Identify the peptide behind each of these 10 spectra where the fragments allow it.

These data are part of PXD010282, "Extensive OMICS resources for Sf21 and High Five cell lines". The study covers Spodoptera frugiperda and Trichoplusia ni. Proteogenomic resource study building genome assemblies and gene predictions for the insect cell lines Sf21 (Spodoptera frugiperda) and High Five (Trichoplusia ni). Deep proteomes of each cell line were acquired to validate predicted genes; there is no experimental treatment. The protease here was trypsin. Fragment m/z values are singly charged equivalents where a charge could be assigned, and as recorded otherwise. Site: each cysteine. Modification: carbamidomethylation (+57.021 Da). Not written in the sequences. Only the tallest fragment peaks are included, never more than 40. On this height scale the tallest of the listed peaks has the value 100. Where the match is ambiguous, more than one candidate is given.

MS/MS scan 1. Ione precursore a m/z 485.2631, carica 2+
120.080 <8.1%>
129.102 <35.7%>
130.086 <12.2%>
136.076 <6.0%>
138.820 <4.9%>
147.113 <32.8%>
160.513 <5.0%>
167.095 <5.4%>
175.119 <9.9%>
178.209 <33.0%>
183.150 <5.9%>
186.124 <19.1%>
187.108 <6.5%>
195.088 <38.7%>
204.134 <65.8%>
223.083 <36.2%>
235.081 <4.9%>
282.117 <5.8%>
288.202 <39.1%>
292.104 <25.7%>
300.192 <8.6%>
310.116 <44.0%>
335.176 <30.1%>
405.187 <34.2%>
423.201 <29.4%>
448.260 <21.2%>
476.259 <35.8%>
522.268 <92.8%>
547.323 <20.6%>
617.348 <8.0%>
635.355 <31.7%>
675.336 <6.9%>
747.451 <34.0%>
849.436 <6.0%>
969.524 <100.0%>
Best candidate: (fo)-GHSIVLMGK
ID confidence: probable
Peak assignments: p = 969.524 | b5 = 522.268 | y2 = 204.134 | b3 = 310.116 | a2 = 195.088 | b2 = 223.083 | p-H2O++ = 476.259 | y1-H2O = 129.102 | b4-H2O = 405.187 | y7 = 747.451 | y1 = 147.113 | b6 = 635.355 | y3 = 335.176 | b4 = 423.201 | b3-H2O = 292.104 | y4 = 448.260 | y5 = 547.323 | y2-H2O = 186.124 | y1-NH3 = 130.086 | internal SIV = 300.192 | b6-H2O = 617.348 | y2-NH3 = 187.108 | a3 = 282.117

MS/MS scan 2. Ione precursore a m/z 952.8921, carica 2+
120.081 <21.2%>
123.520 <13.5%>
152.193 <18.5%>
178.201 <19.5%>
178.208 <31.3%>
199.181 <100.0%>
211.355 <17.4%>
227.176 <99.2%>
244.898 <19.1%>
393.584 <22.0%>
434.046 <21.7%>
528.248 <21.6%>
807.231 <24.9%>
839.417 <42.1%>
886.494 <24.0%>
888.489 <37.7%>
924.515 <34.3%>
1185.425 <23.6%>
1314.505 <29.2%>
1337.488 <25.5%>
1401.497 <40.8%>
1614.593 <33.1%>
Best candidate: ILFESEDDDNM(ox)EDSTK selected as M+1
ID confidence: possible
Peak assignments: a2 = 199.181 | b2 = 227.176 | y12 = 1401.497 | y10 = 1185.425 | imm F = 120.081

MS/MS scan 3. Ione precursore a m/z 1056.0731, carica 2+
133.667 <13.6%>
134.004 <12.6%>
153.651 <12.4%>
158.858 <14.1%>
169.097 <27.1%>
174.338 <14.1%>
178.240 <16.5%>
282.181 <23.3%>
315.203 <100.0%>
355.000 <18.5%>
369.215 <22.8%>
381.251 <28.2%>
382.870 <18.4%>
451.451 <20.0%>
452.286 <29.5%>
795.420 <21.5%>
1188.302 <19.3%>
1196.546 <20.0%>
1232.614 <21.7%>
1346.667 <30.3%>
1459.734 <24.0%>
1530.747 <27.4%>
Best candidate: VTPAIVALNGTEW(diox)EIGLPAK
ID confidence: unlikely
Peak assignments: y3 = 315.203 | y12 = 1346.667 | internal PAIVA = 452.286 | internal PAIV = 381.251 | y13 = 1459.734 | internal PAI = 282.181 | b4 = 369.215 | y11 = 1232.614

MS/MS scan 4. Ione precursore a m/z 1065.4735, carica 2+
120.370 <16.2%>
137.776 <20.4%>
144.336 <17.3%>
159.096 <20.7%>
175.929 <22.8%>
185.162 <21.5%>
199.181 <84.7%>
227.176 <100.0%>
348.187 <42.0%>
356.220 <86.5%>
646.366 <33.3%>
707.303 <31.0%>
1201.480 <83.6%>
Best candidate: IIEIDDQTHGDSNNNDSNK selected as M+1
ID confidence: possible
Peak assignments: b2 = 227.176 | b3 = 356.220 | a2 = 199.181 | y11 = 1201.480 | y3 = 348.187

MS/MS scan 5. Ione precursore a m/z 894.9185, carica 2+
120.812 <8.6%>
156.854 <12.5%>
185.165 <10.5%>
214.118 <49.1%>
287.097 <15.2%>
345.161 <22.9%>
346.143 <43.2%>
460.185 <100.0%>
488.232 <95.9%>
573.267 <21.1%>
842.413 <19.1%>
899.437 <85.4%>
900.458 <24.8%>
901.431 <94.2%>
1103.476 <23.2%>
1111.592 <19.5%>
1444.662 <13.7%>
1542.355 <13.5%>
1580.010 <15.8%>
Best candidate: (carb)-AVMDLISDPSAGTPEDK
ID confidence: possible
Peak assignments: b4 = 460.185 | y4 = 488.232 | y9 = 901.431 | b2 = 214.118 | internal VMD = 346.143 | y11 = 1103.476 | b3 = 345.161 | b5 = 573.267 | y14 = 1444.662

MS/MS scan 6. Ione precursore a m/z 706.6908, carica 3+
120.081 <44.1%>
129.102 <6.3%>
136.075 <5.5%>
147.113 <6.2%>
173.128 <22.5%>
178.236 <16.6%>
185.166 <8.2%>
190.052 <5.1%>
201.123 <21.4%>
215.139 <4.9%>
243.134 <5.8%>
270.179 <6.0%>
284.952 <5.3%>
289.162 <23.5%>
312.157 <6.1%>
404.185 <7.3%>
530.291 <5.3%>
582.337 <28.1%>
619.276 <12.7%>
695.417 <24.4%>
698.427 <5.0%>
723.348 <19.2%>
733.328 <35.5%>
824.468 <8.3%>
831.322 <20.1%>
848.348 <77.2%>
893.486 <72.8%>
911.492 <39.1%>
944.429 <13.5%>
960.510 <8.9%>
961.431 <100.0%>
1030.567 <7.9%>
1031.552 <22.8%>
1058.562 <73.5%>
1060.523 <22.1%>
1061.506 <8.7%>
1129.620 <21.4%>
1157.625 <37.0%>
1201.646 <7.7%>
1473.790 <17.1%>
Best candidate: TRPVGAIESFVLDNSQN(deam)NR
ID confidence: probable
Peak assignments: y8 = 961.431 | y7 = 848.348 | b10 = 1058.562 | b9-H2O = 893.486 | imm F = 120.081 | b9 = 911.492 | b11 = 1157.625 | y6 = 733.328 | b6 = 582.337 | b7 = 695.417 | y2 = 289.162 | y9 = 1060.523 | y7-NH3 = 831.322 | y5 = 619.276 | b8 = 824.468 | a10 = 1030.567 | y3 = 404.185 | internal IE = 243.134 | internal IE-CO = 215.139

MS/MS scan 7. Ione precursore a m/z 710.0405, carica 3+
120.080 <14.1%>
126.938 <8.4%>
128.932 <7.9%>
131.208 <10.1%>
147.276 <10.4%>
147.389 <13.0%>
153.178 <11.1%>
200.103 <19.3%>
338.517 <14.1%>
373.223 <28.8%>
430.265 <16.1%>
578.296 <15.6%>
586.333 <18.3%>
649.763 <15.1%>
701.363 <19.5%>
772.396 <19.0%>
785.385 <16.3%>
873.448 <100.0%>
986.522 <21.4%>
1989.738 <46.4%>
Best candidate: AQLFENLGPATLTAN(deam)NVPTR
ID confidence: probable
Peak assignments: b8 = 873.448 | y3 = 373.223 | y9 = 986.522 | y6 = 701.363 | b2 = 200.103 | y7 = 772.396 | y5 = 586.333 | imm F = 120.080

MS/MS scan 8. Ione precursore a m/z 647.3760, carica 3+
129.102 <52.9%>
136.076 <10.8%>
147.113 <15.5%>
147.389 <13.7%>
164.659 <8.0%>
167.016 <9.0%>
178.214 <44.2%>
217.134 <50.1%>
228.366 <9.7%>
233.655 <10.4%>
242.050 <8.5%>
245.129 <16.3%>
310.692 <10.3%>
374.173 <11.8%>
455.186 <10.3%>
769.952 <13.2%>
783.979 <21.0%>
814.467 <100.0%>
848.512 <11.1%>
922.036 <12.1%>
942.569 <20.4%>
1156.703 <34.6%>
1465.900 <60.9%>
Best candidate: PFETPLVTLKPSVAEALK
ID confidence: probable
Peak assignments: y8 = 814.467 | y14 = 1465.900 | y1-H2O = 129.102 | a2 = 217.134 | y11 = 1156.703 | y15++ = 783.979 | y9 = 942.569 | b2 = 245.129 | y1 = 147.113 | y17++ = 922.036 | b3 = 374.173 | y16++ = 848.512

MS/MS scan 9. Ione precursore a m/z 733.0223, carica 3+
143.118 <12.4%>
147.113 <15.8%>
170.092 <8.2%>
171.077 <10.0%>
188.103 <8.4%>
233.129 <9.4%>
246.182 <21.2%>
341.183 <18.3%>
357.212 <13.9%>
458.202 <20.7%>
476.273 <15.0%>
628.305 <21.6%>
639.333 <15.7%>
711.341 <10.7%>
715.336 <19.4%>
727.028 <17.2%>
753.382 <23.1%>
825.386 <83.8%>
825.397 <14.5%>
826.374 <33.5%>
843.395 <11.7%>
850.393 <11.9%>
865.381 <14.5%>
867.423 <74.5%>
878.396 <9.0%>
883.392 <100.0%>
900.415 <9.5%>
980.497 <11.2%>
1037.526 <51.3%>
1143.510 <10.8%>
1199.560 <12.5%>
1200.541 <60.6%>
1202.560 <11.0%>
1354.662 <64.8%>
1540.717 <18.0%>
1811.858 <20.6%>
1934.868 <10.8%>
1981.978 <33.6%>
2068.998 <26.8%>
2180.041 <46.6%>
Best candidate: QSGIGREN(deam)GPYGINNYTEVK
ID confidence: probable
Peak assignments: b9-NH3 = 883.392 | b8-H2O = 825.386 | y7 = 867.423 | y12 = 1354.662 | b12-NH3 = 1200.541 | y9 = 1037.526 | y18 = 1981.978 | b8-NH3 = 826.374 | y19 = 2068.998 | y6 = 753.382 | y2 = 246.182 | internal GREN(deam) = 458.202 | y16 = 1811.858 | b15-H2O = 1540.717 | p-H2O+++ = 727.028 | y1 = 147.113 | y5 = 639.333 | y4 = 476.273 | y3-H2O = 357.212 | b12-H2O = 1199.560 | y7-NH3 = 850.393 | b8 = 843.395 | y8 = 980.497 | b11-NH3 = 1143.510 | b18-NH3 = 1934.868 | b7-NH3 = 711.341 | b9 = 900.415 | a2 = 188.103

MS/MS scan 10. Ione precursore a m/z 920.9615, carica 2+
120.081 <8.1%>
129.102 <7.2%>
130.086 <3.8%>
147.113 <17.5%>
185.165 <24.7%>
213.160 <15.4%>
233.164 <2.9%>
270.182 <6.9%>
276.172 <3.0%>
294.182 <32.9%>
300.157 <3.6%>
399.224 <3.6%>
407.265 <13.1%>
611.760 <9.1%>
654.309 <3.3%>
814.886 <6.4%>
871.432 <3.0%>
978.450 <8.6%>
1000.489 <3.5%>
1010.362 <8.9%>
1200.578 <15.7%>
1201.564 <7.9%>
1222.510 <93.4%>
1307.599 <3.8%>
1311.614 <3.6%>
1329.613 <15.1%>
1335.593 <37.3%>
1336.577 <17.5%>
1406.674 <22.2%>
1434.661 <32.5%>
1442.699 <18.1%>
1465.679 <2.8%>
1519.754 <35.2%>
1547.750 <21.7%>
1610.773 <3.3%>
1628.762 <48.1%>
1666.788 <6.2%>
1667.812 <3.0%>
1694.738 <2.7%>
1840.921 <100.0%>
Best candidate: VIGELEAEDEDIVLFK + a sodium ion in place of a proton (+21.982 Da) (site open)
ID confidence: probable
Peak assignments: p = 1840.921 | b11 = 1222.510 | y14 = 1628.762 | b12 = 1335.593 | a14 = 1519.754 | y2 = 294.182 | b13 = 1434.661 | a2 = 185.165 | a13 = 1406.674 | b14 = 1547.750 | y12 = 1442.699 | y1 = 147.113 | y10 = 1200.578 | b2 = 213.160 | y11 = 1329.613 | y3 = 407.265 | imm F = 120.081 | y1-H2O = 129.102 | b3 = 270.182 | y14++ = 814.886 | a12 = 1307.599 | y1-NH3 = 130.086 | b4 = 399.224 | internal IGE = 300.157 | y11-H2O = 1311.614 | y8 = 1000.489 | y14-H2O = 1610.773 | y2-H2O = 276.172 | y15++ = 871.432